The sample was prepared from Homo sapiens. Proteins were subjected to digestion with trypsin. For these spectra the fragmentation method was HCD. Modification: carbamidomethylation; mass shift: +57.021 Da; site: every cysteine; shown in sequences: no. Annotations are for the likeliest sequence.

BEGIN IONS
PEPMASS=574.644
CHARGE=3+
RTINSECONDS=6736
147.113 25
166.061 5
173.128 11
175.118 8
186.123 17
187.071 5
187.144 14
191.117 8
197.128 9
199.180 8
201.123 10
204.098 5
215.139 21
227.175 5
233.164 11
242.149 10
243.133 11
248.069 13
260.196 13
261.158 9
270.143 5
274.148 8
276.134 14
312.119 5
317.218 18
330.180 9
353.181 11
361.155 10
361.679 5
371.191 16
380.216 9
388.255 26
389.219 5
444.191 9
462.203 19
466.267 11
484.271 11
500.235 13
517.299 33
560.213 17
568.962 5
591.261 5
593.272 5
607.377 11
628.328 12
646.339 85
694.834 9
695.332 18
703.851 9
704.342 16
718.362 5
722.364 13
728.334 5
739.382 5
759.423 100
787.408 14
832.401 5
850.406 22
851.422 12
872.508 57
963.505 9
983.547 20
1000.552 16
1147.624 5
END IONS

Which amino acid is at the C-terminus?
Lysine, symbol K.

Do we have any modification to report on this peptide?
Yes: deamidation on Q10.

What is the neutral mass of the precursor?
First m/z − 1.00728, then × 3: 1720.910 Da.

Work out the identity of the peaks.
147.113 y1 +K, 260.196 y2 +I, 317.218 y3 +G, 388.255 y4 +A, 517.299 y5 +E, 646.339 y6 +Q(deam), 759.423 y7 +L, 380.216 y7(2+), 872.508 y8 +L, 1147.624 y10 +FQ, 215.139 b2 +IT, 462.203 b4 +SC, 850.406 b7 +IFQ, 963.505 b8 +L, 628.328 y6-H2O, 983.547 y9-NH3, 197.128 b2-H2O, 444.191 b4-H2O, 704.342 b6-H2O, 832.401 b7-H2O, 187.144 a2, 568.962 precursor-NH3(3+), 199.180 int LL-CO, 227.175 int LL, 233.164 int IF-CO, 242.149 int QL, 243.133 int LQ(deam), 248.069 int SC, 261.158 int IF, 276.134 int FQ, 361.155 int SCI, 371.191 int EAGI, 389.219 int IFQ

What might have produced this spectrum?
ITSCIFQLLQ(deam)EAGIK
ID confidence: 99%

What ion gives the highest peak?
m/z 759.423 represents y7, namely the last 7 residues (LQEAGIK), charge 1+.